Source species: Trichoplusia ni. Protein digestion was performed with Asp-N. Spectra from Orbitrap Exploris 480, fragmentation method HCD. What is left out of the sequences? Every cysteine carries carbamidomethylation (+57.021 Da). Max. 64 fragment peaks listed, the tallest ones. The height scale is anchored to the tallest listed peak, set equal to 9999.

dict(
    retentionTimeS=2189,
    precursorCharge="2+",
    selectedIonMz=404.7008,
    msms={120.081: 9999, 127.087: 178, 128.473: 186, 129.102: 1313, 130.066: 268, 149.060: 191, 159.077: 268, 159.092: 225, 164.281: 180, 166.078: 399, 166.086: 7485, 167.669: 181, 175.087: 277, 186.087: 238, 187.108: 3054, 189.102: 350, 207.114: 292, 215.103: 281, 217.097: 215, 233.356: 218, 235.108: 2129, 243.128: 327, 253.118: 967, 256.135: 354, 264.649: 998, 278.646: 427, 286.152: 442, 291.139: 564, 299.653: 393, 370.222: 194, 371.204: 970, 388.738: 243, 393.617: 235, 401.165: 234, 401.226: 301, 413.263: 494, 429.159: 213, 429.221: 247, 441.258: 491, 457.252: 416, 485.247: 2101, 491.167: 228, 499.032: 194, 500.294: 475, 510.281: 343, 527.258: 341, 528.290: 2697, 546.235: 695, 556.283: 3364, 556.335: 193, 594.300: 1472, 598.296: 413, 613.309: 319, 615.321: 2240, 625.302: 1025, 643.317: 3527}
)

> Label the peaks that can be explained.
166.09	y1 +F
253.12	y2 +S
594.30	y5 +RNA
215.10	b2 +DV
371.20	b3 +R
485.25	b4 +N
243.13	b4(2+)
556.28	b5 +A
278.65	b5(2+)
643.32	b6 +S
235.11	y2-H2O
625.30	b6-H2O
187.11	a2
457.25	a4
528.29	a5
615.32	a6
159.08	internal AS
186.09	internal NA
370.22	internal VRN
429.22	internal RNAS
441.26	internal VRNA
120.08	imm. F

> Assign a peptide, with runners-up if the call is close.
DVRNASF
Certainty: 0.99

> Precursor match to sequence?
-0.6 ppm, based on a calculated m/z of 404.7010.

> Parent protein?
Protein virilizer (LOC113498227, A0A7E5W057), residues 622 to 628.

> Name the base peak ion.
Identity of m/z 120.081: imm. F - the immonium ion of phenylalanine.